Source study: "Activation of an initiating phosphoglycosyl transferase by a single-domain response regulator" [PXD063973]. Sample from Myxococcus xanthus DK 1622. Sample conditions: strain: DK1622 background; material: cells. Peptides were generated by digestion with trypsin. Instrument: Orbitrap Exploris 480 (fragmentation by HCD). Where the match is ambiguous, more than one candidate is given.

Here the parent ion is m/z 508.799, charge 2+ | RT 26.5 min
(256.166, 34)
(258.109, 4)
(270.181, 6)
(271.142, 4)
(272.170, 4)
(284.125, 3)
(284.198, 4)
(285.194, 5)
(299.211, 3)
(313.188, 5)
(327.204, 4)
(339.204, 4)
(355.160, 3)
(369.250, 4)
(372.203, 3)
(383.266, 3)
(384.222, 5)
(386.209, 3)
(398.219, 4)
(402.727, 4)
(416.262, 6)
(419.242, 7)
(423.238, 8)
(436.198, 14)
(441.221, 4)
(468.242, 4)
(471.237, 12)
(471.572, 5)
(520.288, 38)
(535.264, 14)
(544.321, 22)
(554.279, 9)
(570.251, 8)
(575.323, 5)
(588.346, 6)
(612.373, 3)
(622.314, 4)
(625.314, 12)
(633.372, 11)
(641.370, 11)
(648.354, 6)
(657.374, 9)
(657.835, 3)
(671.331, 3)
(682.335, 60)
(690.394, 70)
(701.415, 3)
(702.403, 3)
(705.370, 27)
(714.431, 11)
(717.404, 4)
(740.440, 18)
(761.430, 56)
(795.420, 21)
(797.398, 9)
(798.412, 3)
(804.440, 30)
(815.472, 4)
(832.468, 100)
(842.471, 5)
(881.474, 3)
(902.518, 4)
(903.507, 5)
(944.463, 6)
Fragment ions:
  256.166 b3
  272.170 y2
  313.188 LAAG internal
  327.204 b4
  384.222 b5
  419.242 y3
  520.288 y4
  633.372 y5
  690.394 y6
  761.430 y7
  832.468 y8
Sequence: ALAAGITFRP
Confidence in the match: high, 99%
Could also be: none close
Modifications: none
Chemical formula: C47H77N13O12
Monoisotopic mass: 1015.5815 Da
Intensity explained: 43%
Bonds covered: 7 of 9
Species: Myxococcus xanthus
Order taken from the database: A1-L2, R9-P10